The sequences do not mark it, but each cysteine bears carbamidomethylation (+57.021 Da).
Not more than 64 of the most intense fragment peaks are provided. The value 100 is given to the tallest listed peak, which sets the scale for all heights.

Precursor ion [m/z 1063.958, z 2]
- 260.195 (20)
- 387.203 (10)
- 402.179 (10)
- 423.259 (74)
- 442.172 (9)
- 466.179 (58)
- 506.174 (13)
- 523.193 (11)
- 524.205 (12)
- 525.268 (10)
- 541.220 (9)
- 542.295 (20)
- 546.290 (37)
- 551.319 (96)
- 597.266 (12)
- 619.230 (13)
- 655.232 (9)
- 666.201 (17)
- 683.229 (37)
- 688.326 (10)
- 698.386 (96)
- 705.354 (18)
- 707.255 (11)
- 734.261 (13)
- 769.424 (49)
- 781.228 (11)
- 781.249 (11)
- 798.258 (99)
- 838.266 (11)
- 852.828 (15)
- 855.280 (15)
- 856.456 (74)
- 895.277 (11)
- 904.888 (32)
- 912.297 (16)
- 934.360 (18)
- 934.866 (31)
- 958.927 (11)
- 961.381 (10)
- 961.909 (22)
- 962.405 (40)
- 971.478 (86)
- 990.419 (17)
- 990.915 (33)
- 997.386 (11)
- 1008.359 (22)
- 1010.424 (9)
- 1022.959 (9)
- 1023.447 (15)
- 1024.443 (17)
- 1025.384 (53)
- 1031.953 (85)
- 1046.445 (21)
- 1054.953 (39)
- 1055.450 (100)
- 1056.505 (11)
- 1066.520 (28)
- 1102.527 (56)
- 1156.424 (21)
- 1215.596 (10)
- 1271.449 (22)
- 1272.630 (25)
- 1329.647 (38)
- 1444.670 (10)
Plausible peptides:
1. FGNM(ox)GCDGGLMDSAFQYIK (99%)
Chemical formula: C91H135N23O30S3; Calculated mass: 2125.8907 Da; Backbone bonds with an ion: 17 of 18; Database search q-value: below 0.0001; Precursor neutral mass: 2125.901 Da
Annotated peaks:
- 260.195 (20) "y2"
- 387.203 (10) "n/a"
- 402.179 (10) "b4-CH4SO"
- 423.259 (74) "y3"
- 442.172 (9) "n/a"
- 466.179 (58) "b4"
- 506.174 (13) "b5-NH3"
- 523.193 (11) "b5"
- 524.205 (12) "n/a"
- 525.268 (10) "n/a"
- 541.220 (9) "n/a"
- 542.295 (20) "n/a"
- 546.290 (37) "n/a"
- 551.319 (96) "y4"
- 597.266 (12) "n/a"
- 619.230 (13) "b6-CH4SO"
- 655.232 (9) "a6"
- 666.201 (17) "b6-NH3"
- 683.229 (37) "b6"
- 688.326 (10) "n/a"
- 698.386 (96) "y5"
- 705.354 (18) "n/a"
- 707.255 (11) "n/a"
- 734.261 (13) "b7-CH4SO"
- 769.424 (49) "y6"
- 781.228 (11) "b7-NH3"
- 781.249 (11) "n/a"
- 798.258 (99) "b7"
- 838.266 (11) "n/a"
- 852.828 (15) "n/a"
- 855.280 (15) "b8"
- 856.456 (74) "y7"
- 895.277 (11) "b9-NH3"
- 904.888 (32) "y16^2"
- 912.297 (16) "b9"
- 934.360 (18) "n/a"
- 934.866 (31) "n/a"
- 958.927 (11) "n/a"
- 961.381 (10) "b10-CH4SO"
- 961.909 (22) "y17^2"
- 962.405 (40) "y17^2 M+1"
- 971.478 (86) "y8"
- 990.419 (17) "y18^2"
- 990.915 (33) "y18^2 M+1"
- 997.386 (11) "a10"
- 1008.359 (22) "b10-NH3"
- 1010.424 (9) "n/a"
- 1022.959 (9) "n/a"
- 1023.447 (15) "n/a"
- 1024.443 (17) "n/a"
- 1025.384 (53) "b10"
- 1031.953 (85) "precursor-CH4SO^2"
- 1046.445 (21) "n/a"
- 1054.953 (39) "precursor-H2O^2"
- 1055.450 (100) "precursor-NH3^2"
- 1056.505 (11) "n/a"
- 1066.520 (28) "n/a"
- 1102.527 (56) "y9"
- 1156.424 (21) "b11"
- 1215.596 (10) "y10"
- 1271.449 (22) "b12"
- 1272.630 (25) "y11"
- 1329.647 (38) "y12"
- 1444.670 (10) "y13"

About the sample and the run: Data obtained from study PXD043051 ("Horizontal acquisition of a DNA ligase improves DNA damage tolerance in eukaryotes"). organism=Adineta vaga. The sample: material: whole animal soluble protein extract. The digest was prepared with trypsin. Instrument used: timsTOF Pro.